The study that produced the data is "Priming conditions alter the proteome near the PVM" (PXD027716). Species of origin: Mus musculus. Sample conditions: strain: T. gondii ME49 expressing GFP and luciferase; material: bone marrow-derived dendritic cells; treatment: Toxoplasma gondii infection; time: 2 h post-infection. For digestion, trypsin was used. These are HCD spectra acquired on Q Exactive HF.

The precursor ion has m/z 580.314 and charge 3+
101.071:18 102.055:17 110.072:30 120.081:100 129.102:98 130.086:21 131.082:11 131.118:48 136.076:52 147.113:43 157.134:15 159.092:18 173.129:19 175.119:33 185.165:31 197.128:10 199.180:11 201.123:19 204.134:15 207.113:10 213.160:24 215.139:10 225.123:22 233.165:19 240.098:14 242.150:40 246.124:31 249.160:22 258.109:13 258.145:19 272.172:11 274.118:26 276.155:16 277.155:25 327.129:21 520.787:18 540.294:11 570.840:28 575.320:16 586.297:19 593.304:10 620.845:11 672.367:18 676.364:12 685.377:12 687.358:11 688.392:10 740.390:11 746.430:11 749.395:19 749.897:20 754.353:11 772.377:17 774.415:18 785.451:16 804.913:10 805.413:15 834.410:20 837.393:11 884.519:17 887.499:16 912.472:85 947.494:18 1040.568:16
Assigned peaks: {"imm. Q": 101.071, "imm. E": 102.055, "imm. F": 120.081, "y(1)": 175.119, "b(2)-NH3": 225.123, "b(2)": 242.150, "y(8)++": 520.787, "y(4)": 540.294, "y(10)++": 620.845, "y(11)-NH3++": 676.364, "y(5)": 687.358, "y(12)-H2O++": 740.390, "y(12)++": 749.395, "y(12)++ isotope": 749.897, "y(13)-NH3++": 804.913, "y(13)-NH3++ isotope": 805.413, "y(7)": 912.472, "y(8)": 1040.568}
Possible identities: {"LQEQSIKPQFFAFR": "99%"}
Mods: none; Chemical formula: C82H123N21O21; Monoisotopic mass: 1737.9202 Da; Bonds covered: 7 of 13; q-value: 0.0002; Protein match: TBC1 domain family member 13 (Tbc1d13, Q8R3D1); Protein positions: 306-319; Stretches of unproven order: L1-Q2, E3-Q4, S5-I6, P8-Q9, F11-F13